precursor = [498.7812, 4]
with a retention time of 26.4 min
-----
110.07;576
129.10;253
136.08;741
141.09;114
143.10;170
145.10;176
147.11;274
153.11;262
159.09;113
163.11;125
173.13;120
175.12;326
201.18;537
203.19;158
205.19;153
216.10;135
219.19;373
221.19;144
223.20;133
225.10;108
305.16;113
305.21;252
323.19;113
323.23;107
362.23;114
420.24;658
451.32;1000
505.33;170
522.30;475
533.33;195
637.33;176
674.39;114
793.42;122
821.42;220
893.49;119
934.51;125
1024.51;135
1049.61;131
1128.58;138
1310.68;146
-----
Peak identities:
ion	m/z
y1	451.32
b1	420.24
Imm-H	110.07
tag ion	305.21
b5	821.42
b2	533.33
a2	505.33
b10-H2O	1310.68
b8	1128.58
b6	934.51
Potential peptides:
* (+304.21)-DLAGC(+57.02)IHGLSNVK(+304.21) (very strong, 99%)
Modified residues: an iTRAQ 8-plex tag on the N-terminus, carbamidomethylation on C5 and an iTRAQ 8-plex tag on K13 | Calculated monoisotopic mass: 1991.1084 Da | Matched intensity: 36% | Bonds covered: 6 of 12 | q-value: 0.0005 | Protein: Isocitrate dehydrogenase [NADP] (IDH2, A0ABI7YM89) | Position in protein: 414-426

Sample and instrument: Sample from Felis catus. The protease used was trypsin. MS instrument: TripleTOF 5600.